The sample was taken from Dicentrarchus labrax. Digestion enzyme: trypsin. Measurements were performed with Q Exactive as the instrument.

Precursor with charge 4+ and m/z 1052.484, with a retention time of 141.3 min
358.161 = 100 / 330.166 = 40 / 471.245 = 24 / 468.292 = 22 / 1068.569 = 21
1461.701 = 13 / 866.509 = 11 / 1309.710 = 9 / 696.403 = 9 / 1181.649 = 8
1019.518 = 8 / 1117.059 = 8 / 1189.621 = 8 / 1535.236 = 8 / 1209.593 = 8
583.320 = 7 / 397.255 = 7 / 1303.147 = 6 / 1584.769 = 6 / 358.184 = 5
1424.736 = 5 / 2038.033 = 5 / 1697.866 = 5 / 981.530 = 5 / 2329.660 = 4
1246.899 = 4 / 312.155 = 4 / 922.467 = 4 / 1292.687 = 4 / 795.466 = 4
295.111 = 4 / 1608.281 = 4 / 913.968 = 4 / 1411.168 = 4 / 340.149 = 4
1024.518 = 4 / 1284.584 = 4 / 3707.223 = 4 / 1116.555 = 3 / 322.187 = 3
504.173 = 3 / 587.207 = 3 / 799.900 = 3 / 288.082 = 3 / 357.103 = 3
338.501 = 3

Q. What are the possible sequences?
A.
  (ac)-SDLLDDGSFM(ox)FTSESVGEGHPDKIC(cam)DQISDAVLDAHLK, probability 99%

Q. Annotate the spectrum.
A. {"y3": 397.255, "y4": 468.292, "y5": 583.320, "y6": 696.403, "y7": 795.466, "y8": 866.509, "y9": 981.530, "y10": 1068.569, "y11": 1181.649, "y12": 1309.710, "y13": 1424.736, "y14": 1584.769, "y15": 1697.866, "y18": 2038.033, "y18 2+": 1019.518, "y20 2+": 1116.555, "y22 2+": 1209.593, "b3": 358.161, "b4": 471.245, "y12-NH3": 1292.687, "b3-H2O": 340.149, "a3": 330.166, "int DDG": 288.082, "int FM(ox)": 295.111, "int AHL": 322.187, "y20 2+ 13C": 1117.059}

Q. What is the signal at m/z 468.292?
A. m/z 468.292 is assigned as y4, that is, the last 4 residues (AHLK), charge 1+.

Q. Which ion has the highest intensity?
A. m/z 358.161: b3, the first 3 residues (SDL), charge 1+.

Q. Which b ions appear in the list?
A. b3 and b4.